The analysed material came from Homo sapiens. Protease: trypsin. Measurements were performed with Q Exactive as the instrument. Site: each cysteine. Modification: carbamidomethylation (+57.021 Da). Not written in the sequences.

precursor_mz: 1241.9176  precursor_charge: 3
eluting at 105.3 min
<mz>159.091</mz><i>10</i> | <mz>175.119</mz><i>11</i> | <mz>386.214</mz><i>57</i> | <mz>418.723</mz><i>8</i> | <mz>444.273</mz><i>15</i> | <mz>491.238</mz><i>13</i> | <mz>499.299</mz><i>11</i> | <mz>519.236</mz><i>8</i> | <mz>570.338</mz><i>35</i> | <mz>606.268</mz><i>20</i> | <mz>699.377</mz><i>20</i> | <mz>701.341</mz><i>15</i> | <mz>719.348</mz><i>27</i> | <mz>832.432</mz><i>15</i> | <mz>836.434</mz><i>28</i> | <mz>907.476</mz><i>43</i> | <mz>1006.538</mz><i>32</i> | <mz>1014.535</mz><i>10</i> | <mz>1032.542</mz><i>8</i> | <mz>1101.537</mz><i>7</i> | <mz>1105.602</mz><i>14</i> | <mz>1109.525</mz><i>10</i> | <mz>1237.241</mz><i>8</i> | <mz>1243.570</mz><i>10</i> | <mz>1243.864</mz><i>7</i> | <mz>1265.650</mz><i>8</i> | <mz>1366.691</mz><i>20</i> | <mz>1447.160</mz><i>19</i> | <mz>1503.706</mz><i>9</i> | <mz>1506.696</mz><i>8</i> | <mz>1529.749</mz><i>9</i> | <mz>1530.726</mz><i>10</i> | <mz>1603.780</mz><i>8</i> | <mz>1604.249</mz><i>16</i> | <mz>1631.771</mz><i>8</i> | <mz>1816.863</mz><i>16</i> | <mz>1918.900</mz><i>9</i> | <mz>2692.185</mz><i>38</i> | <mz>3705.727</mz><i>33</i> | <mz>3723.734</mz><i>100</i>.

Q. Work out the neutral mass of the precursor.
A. Computed: 3722.731 Da. Method: (m/z − 1.00728) × 3.

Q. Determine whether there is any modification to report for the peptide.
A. No.

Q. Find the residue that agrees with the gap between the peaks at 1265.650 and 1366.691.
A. Here the gap is 101.041, a match for threonine (T) with its residue mass of 101.048.

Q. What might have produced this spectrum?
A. YFAHSILTVSEEEWNTGETYTCVVAHEALPNR
Posterior probability: 0.99

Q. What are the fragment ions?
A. 3723.734 is precursor; 386.214 is y3; 907.476 is y8; 2692.185 is y23; 570.338 is y5; 1006.538 is y9; 836.434 is y7; 719.348 is b6; 1366.691 is y12; 699.377 is y6; 606.268 is b5; 1816.863 is y16; 701.341 is b6-H2O; 832.432 is b7; 1105.602 is y10; 491.238 is a4; 499.299 is y4; 175.119 is y1; 1109.525 is y19 2+; 159.091 is imm. W; 1014.535 is b9-H2O; 1529.749 is y13; 1506.696 is b13; 1265.650 is y11; 418.723 is y7 2+; 519.236 is b4; 1032.542 is b9